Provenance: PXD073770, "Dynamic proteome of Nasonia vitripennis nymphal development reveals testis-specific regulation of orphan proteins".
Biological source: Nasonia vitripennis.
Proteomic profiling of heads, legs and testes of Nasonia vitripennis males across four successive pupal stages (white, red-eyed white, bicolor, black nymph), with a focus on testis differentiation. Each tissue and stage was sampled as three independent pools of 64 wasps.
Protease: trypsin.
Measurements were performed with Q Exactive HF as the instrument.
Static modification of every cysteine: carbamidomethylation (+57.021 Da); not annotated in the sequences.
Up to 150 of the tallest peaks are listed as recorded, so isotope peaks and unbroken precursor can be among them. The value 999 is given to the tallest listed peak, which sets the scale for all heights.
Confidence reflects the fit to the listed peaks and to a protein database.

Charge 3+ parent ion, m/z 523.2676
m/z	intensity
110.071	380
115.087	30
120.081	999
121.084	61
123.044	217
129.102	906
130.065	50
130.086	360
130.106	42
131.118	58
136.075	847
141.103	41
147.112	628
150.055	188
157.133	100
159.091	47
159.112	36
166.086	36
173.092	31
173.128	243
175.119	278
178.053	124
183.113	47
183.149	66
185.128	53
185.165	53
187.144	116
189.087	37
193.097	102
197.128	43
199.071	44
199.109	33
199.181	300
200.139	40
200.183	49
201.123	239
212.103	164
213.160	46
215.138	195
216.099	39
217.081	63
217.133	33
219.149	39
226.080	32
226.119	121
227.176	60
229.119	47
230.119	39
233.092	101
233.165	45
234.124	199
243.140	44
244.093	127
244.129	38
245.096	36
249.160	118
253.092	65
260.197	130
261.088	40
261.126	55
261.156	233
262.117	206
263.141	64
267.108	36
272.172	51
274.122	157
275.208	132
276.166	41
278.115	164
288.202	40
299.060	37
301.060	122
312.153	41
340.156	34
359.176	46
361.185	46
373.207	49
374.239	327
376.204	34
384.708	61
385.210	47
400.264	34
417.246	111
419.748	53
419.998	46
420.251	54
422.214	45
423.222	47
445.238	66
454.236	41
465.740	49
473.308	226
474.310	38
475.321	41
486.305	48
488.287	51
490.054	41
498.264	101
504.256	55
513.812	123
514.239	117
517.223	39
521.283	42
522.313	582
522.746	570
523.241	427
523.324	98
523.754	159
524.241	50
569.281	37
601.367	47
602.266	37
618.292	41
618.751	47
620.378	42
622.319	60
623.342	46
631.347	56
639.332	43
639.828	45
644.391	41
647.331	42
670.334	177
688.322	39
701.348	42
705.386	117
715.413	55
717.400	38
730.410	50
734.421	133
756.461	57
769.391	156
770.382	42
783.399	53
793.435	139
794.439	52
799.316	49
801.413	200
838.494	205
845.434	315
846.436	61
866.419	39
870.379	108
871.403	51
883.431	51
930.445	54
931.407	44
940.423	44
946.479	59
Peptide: KNNFNTDNFVLNK
Estimated confidence: 99%
Runners-up: none in contention
Elemental formula: C69H106N20O22
Monoisotopic mass: 1566.7791 Da
Error: +1.2 ppm
Bond coverage: 9 of 12
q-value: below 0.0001
Observed mass: 1566.781 Da
Fragment ions: y(1) 147.112; y(2) 261.156; y(3) 374.239; y(4) 473.308; y(5) 620.378; y(6) 734.421; b(2) 243.140; b(4) 504.256; b(5) 618.292; y(1)-H2O 129.102; y(1)-NH3 130.086; y(2)-NH3 244.129; y(6)-NH3 717.400; b(2)-NH3 226.119; b(3)-NH3 340.156; int(NFV) 361.185; imm(F) 120.081; imm(F) M+1 121.084; y(1)-H2O M+1 130.106; y(4) M+1 474.310